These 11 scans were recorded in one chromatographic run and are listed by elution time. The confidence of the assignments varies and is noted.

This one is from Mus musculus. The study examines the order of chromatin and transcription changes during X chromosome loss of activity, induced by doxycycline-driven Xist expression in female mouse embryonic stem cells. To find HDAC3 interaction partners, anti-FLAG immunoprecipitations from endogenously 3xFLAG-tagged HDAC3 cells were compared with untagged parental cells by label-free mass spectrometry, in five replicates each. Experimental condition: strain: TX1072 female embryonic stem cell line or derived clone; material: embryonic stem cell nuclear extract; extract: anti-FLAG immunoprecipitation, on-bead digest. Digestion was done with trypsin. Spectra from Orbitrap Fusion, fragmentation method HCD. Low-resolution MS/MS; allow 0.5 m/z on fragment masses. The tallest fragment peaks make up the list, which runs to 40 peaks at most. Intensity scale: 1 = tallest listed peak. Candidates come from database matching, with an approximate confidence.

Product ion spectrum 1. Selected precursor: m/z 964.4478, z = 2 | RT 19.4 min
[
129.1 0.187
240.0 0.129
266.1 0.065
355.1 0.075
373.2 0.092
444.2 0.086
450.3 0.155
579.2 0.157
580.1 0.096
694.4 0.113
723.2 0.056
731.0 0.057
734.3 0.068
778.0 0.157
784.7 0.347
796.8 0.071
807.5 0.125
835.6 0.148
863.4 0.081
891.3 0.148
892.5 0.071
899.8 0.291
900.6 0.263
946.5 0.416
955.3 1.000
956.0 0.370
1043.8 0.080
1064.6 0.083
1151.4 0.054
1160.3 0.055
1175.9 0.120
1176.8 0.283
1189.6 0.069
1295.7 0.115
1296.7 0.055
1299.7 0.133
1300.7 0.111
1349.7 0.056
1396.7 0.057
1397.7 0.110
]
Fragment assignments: y3 at 450.3, y4 at 579.2, y5 at 694.4, y6 at 807.5, y8 at 1064.6, y10 at 1295.7, y11 at 1396.7, y13++ at 778.0, y14++ at 835.6, y15++ at 899.8, b3 at 373.2, b4 at 444.2, b8 at 863.4, y1-H2O at 129.1, b2-H2O at 240.0, b3-H2O at 355.1, p-H2O++ at 955.3, y10 M+1 at 1296.7
Peptide call: EKDASTCQEQLDEFRK as its M+1 isotope
Posterior probability: 99%
Monoisotopic mass: 1925.8789 Da
Taxon: Mus musculus

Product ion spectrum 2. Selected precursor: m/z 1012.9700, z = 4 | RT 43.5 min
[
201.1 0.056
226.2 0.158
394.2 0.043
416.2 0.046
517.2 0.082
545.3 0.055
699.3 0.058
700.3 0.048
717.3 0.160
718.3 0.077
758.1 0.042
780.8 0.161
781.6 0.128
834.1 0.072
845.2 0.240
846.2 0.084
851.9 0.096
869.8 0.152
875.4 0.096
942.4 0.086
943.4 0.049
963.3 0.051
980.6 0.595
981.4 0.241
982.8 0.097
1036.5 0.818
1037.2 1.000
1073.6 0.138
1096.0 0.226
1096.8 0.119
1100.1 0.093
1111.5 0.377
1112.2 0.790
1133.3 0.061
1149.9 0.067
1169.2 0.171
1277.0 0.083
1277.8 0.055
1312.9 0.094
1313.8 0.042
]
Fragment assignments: y19++ at 982.8, y21++ at 1096.0, y25++ at 1277.0, y26+++ at 875.4, y29+++ at 980.6, y31+++ at 1036.5, y33+++ at 1111.5, y34+++ at 1149.9, b2 at 201.1, b5 at 545.3, b7 at 717.3, b9 at 942.4, b7-H2O at 699.3, a5 at 517.2, b7 M+1 at 718.3, b9 M+1 at 943.4
Peptide call: AETDQGDPQPAPCDAPAGHPEPEPPARAPTASADSELNLK as its M+1 isotope
Posterior probability: 45%
Not ruled out: AETDQGDPQPAPCDAPAGHPEPEPPARAPTASADSELN[Deamidated]LK (confidence 25%); AETDQGDPQ[Deamidated]PAPCDAPAGHPEPEPPARAPTASADSELNLK (confidence 5%); anything else (confidence 25%)

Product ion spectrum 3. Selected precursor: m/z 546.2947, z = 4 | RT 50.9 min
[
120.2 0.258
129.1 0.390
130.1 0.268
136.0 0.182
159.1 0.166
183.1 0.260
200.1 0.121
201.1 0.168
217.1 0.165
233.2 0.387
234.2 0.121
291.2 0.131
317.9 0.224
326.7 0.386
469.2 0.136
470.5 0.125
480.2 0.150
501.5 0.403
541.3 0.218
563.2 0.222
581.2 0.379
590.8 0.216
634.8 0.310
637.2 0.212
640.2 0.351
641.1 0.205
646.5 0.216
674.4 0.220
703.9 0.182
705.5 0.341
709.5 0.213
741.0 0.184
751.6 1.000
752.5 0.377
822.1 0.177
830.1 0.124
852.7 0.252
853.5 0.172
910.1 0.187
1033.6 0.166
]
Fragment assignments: y3 at 291.2, y7 at 709.5, y10 at 1033.6, y12++ at 646.5, y14++ at 751.6, b4++ at 183.1, b5 at 480.2, b6 at 581.2, y1-H2O at 129.1, b6-H2O at 563.2, y13+++ or y9++ at 469.2, y14+++ or b10-H2O++ at 501.5, Imm-F at 120.2
Peptide call: LGHGDTVPLEEPKVISAFSGK as its M+1 isotope
Posterior probability: 90%
Monoisotopic mass: 2180.1477 Da

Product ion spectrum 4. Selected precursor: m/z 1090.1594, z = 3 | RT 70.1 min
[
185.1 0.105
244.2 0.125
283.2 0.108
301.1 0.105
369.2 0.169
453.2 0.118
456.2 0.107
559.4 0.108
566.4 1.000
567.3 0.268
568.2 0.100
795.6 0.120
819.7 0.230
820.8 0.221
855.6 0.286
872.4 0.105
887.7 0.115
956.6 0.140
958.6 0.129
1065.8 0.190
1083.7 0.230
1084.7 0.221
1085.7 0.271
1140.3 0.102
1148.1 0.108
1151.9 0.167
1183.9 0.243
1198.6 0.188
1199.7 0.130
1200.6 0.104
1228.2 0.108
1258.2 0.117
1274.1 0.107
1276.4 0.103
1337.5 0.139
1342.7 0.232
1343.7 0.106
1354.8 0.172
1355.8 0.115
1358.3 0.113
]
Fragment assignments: y2 at 244.2, y5 at 566.4, y15++ at 887.7, b3 at 301.1, b3-H2O at 283.2, b24-H2O++ at 1342.7, y5 M+1 at 567.3
Peptide call: QTALNSCGSELNFQDDTFYHSDIDPPQPK as its M+1 isotope
Posterior probability: 60%
Not ruled out: anything else (confidence 40%)

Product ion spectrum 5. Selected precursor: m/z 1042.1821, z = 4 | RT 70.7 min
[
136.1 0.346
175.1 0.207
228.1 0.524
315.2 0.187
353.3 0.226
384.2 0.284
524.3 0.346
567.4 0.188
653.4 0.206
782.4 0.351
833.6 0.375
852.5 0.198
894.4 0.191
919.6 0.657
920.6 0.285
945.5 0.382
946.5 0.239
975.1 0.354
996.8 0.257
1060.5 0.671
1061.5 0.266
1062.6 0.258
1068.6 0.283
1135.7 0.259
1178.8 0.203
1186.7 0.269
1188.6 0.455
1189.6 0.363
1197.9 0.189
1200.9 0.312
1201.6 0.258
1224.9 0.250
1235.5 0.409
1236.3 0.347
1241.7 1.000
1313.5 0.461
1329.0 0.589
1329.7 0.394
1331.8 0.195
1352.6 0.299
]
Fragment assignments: y1 at 175.1, y3 at 524.3, y4 at 653.4, y5 at 782.4, y6 at 945.5, y7 at 1060.5, y8 at 1188.6, y31+++ at 1313.5, b2 at 228.1, b3 at 315.2, Imm-Y at 136.1, y6 M+1 at 946.5, y7 M+1 at 1061.5, y8 M+1 at 1189.6
Peptide call: VQSEPQEESWYDCHRETTASFSDTYQDYEEYWR as its M+1 isotope
Posterior probability: 60%
Not ruled out: VQSEPQEESWYDCHRETTASFSDTYQ[Deamidated]DYEEYWR (confidence 15%); VQSEPQEESWYDCHR[Deamidated]ETTASFSDTYQDYEEYWR (confidence 10%); anything else (confidence 15%)
Taxon: Mus musculus

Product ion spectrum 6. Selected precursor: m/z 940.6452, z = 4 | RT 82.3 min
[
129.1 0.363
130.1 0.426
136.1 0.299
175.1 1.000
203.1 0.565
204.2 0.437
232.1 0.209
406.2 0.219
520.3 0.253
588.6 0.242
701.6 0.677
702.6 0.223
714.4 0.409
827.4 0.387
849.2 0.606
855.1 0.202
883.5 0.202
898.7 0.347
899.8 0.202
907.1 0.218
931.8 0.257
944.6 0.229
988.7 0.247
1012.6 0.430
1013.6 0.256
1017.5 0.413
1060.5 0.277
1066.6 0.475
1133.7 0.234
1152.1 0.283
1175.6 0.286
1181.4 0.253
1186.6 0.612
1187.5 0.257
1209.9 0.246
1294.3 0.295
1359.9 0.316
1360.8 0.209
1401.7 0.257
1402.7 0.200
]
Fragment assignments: y2 at 204.2, y4 at 406.2, y5 at 520.3, y7 at 714.4, y8 at 827.4, y10 at 1012.6, y11 at 1175.6, y11++ at 588.6, y13 at 1401.7, y13++ at 701.6, y16++ at 855.1, y17++ at 898.7, y27+++ at 988.7, y29+++ at 1066.6, b2 at 203.1, y1-H2O at 129.1, y1-NH3 at 130.1, a2 at 175.1, y28+++ or b19-H2O++ at 1017.5, y33+++ or b33+++ at 1186.6, Imm-Y at 136.1, y10 M+1 at 1013.6, y13 M+1 at 1402.7
Peptide call: MACGAEFSM[Oxidation]LMDCKGN[Ammonia-loss]LYSFGCPEYGQLGHNSDGK
Posterior probability: 20%
Not ruled out: MACGAEFSMLM[Oxidation]DCKGN[Ammonia-loss]LYSFGCPEYGQLGHNSDGK (confidence 15%); anything else (confidence 65%)

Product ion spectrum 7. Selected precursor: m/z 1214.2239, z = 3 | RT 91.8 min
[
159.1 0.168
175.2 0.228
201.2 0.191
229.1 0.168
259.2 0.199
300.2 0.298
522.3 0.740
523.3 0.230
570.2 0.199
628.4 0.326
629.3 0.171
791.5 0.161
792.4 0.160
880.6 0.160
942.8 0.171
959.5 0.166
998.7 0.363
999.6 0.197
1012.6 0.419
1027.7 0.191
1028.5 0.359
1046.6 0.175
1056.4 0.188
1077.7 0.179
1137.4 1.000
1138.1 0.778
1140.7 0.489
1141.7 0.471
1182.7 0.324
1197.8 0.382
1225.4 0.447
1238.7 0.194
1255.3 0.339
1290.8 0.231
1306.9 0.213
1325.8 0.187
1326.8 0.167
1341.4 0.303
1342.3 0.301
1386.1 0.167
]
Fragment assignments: y1 at 175.2, y4 at 522.3, y17++ at 942.8, y19++ at 1056.4, y22++ at 1197.8, y23++ at 1255.3, b8 at 959.5, a3 at 300.2, b19-H2O++ or y18++ at 998.7, Imm-W at 159.1, y4 M+1 at 523.3
Peptide call: TEPMAWNETADLGLDIGAQGEALGYRQ[Deamidated]DDPSYR
Posterior probability: 35%
Not ruled out: TEPMAWNETADLGLDIGAQ[Deamidated]GEALGYRQDDPSYR (confidence 25%); TEPMAWNETADLGLDIGAQGEALGYRQDDPSYR as its M+1 isotope (confidence 15%); anything else (confidence 25%)

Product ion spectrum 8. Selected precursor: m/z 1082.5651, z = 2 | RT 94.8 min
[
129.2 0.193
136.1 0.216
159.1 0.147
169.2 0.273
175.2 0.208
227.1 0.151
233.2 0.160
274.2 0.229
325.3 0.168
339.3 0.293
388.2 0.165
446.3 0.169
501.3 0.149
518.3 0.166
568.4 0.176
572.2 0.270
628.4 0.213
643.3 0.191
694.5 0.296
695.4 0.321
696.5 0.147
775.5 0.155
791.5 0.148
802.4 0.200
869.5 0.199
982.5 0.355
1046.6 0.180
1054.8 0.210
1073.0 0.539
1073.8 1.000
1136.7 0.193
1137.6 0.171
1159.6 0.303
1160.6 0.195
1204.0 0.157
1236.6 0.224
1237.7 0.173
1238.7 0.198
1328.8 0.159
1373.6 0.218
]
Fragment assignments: y1 at 175.2, y2 at 274.2, y4 at 446.3, y7 at 802.4, y9 at 1046.6, y10 at 1159.6, b3 at 339.3, b5-NH3 at 518.3, b7-NH3 at 775.5, p-H2O++ at 1073.0, y10 M+1 at 1160.6
Peptide call: QPIPVQELVLEDLQDGDVR as its M+1 isotope
Posterior probability: 60%
Not ruled out: Q[Deamidated]PIPVQELVLEDLQDGDVR (confidence 5%); QPIPVQ[Deamidated]ELVLEDLQDGDVR (confidence 5%); anything else (confidence 30%)

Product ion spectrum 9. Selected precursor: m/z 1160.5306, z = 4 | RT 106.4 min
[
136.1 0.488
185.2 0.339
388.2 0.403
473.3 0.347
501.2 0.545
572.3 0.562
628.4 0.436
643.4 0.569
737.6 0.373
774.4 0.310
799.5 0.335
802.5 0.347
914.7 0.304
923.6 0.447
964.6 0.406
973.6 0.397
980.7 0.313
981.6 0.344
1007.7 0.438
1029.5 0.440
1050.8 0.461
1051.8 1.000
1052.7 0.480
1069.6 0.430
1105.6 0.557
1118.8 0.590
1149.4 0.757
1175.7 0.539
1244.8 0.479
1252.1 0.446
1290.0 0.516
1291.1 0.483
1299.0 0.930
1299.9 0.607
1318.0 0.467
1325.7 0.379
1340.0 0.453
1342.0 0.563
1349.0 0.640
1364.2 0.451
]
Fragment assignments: no assignments
Peptide call: unknown

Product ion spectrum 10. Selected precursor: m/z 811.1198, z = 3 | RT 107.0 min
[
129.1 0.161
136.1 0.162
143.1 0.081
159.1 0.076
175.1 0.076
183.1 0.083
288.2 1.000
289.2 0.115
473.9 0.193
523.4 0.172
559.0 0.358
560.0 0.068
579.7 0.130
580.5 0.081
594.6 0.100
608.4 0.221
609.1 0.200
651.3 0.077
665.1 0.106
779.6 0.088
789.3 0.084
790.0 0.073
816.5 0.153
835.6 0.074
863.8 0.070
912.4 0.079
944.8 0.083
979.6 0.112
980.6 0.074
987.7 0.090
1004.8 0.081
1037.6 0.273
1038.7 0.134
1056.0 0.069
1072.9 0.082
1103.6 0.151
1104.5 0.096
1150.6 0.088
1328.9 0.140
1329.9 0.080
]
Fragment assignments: y1 at 175.1, y2 at 288.2, y9 at 1103.6, y10++ at 609.1, b9 at 979.6, b10++ at 559.0, b11++ at 608.4, b12 at 1328.9, b12++ at 665.1, b19++ at 1072.9, a2 at 143.1, b9 M+1 at 980.6, y9 M+1 at 1104.5, b12 M+1 at 1329.9
Peptide call: GLPLKEVLEHVIPELNVQC[Dioxidation]LR
Posterior probability: 35%
Not ruled out: anything else (confidence 65%)

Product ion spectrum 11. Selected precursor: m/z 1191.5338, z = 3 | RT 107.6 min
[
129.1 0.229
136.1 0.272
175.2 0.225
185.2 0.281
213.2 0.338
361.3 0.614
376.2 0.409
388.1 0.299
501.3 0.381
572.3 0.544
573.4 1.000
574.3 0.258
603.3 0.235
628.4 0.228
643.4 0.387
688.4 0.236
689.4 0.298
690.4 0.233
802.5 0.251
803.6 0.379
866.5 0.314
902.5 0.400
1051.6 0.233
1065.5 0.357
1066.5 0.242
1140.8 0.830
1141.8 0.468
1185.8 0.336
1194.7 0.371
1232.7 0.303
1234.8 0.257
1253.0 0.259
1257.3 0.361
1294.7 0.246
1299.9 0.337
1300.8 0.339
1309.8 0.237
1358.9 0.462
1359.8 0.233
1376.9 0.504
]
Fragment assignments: y1 at 175.2, y2 at 361.3, y4 at 573.4, y5 at 688.4, y7 at 902.5, y8 at 1065.5, y9 at 1194.7, b6-H2O at 689.4, Imm-Y at 136.1, y4 M+1 at 574.3, y8 M+1 at 1066.5
Peptide call: MSPDYLNPIFEHPLSECEFQEYTIDPDWR as its M+1 isotope
Posterior probability: 85%
Not ruled out: anything else (confidence 15%)
Monoisotopic mass: 3570.5748 Da
Taxon: Mus musculus